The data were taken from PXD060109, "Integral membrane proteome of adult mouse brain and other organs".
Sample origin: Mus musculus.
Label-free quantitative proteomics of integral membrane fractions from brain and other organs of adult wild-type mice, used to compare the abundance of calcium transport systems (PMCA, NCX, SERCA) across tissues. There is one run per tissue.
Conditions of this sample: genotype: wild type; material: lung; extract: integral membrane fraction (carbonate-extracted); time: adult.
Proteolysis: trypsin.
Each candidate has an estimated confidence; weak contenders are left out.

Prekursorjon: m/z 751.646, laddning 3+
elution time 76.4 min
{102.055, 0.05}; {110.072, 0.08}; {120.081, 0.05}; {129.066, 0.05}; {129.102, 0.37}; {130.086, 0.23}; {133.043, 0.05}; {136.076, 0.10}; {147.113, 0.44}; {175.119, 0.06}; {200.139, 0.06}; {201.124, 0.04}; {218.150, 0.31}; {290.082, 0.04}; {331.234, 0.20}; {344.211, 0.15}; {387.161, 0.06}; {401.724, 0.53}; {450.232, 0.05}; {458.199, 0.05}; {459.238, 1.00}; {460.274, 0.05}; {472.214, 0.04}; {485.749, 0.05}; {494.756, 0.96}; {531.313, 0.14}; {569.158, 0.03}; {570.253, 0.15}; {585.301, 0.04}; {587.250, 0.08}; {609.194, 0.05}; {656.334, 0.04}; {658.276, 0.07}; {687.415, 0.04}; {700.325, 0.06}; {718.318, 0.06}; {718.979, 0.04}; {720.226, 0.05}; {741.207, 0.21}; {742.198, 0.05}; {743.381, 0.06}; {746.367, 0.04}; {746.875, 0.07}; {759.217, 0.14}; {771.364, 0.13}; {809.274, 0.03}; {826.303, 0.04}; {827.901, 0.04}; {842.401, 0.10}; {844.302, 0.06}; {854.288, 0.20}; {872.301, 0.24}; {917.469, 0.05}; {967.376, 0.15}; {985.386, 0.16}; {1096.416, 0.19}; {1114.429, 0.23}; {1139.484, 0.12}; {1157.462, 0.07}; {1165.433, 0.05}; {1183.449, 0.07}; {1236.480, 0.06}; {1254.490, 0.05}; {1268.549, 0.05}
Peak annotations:
a_1: 102.055
H immonium: 110.072
y_1-H2O: 129.102
y_1-NH3: 130.086
C(cam) immonium: 133.043
y_1: 147.113
y_2-H2O: 200.139
y_2-NH3: 201.124
y_2: 218.150
b_2: 290.082
y_3: 331.234
y_6^2+: 344.211
internal-DDR: 387.161
y_7^2+: 401.724
y_8-H2O^2+: 450.232
internal-ADDR: 458.199
y_8^2+: 459.238
y_4: 460.274
internal-DRAE: 472.214
y_9-H2O^2+: 485.749
y_9^2+: 494.756
y_5: 531.313
b_4-H2O: 569.158
y_10^2+: 570.253
y_6: 687.415
b_6-H2O: 741.207
b_6: 759.217
a_7: 844.302
b_7-H2O: 854.288
b_7: 872.301
y_8: 917.469
b_8-H2O: 967.376
b_8: 985.386
b_9-H2O: 1096.416
b_9: 1114.429
y_11: 1268.549
Rank 1: EC(+57.02)C(+57.02)HGDLLEC(+47.98)ADDRAELAK
Confidence: 90%
Competing matches: n/a
Modifications: carbamidomethylation on C2, carbamidomethylation on C3 and trioxidation on C10; Chemical formula: C87H141N27O37S3; Matched intensity: 80%; Source protein: Albumin (Alb, P07724); Position in protein: 268-286; Species: Mus musculus